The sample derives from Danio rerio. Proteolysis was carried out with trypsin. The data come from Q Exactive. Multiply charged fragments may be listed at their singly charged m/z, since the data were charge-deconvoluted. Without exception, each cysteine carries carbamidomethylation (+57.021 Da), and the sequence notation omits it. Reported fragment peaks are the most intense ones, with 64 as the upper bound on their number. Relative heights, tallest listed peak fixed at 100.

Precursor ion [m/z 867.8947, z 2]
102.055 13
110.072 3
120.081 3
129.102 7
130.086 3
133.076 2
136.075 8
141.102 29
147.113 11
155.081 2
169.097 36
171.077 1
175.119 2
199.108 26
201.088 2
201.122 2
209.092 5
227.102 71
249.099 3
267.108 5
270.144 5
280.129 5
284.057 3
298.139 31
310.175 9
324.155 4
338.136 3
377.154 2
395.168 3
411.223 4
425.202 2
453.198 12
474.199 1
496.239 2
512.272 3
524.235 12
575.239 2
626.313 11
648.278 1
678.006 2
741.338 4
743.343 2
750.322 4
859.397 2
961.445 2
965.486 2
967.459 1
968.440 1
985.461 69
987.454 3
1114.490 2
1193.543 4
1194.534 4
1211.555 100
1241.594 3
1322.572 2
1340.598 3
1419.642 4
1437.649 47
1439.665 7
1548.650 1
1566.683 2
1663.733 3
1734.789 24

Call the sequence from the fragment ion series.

Precursor (2+) at m/z 867.8947: neutral mass 1733.775 Da.

Starting from water plus a proton (19.018), the y series reads from the C-terminus:
y1 147.113: +128.095 = K
y2 310.175: +163.062 = Y
y3 411.223: +101.048 = T
y4 512.272: +101.049 = T
y5 626.313: +114.041 = N
y6 741.338: +115.025 = D
y8 985.461: +244.123 = a gap that fits F + P, or L/I + M (order open)
y10 1211.555: +226.094 = a gap that fits E + P (order open)
y11 1340.598: +129.043 = E
y12 1437.649: +97.051 = P
y13 1566.683: +129.034 = E
y14 1663.733: +97.050 = P
Subtract the last y ion from the whole peptide (MH+): 71.05 = A

b ladder (N-terminus first), start = proton (1.007):
b2 169.097: +168.090 = a gap that fits A + P (order open)
b3 298.139: +129.042 = E
b5 524.235: +226.096 = a gap that fits E + P (order open)
b7 750.322: +226.087 = a gap that fits E + P (order open)

These steps get as far as APEPE(226.087 Da)(244.123 Da)DNTTYK, leaving the gaps open.

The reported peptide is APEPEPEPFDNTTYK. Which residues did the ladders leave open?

226.087 = PE (calculated 226.095)
244.123 = PF (calculated 244.121)
The whole peptide comes to 1733.778 Da, against 1733.775 measured.

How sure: almost certain
Peaks accounted for:
147.113	y1
310.175	y2
411.223	y3
512.272	y4
626.313	y5
741.338	y6
985.461	y8
1211.555	y10
1340.598	y11
1437.649	y12
1566.683	y13
1663.733	y14
169.097	b2
298.139	b3
524.235	b5
750.322	b7
129.102	y1-H2O
130.086	y1-NH3
968.440	y8-NH3
1193.543	y10-H2O
1194.534	y10-NH3
1419.642	y12-H2O
280.129	b3-H2O
141.102	a2
270.144	a3
496.239	a5
1734.789	precursor
199.108	int PE-CO
209.092	int PE-H2O
227.102	int PE
324.155	int PEP
453.198	int PEPE
474.199	int PFDN
102.055	Imm-E
120.081	Imm-F
136.075	Imm-Y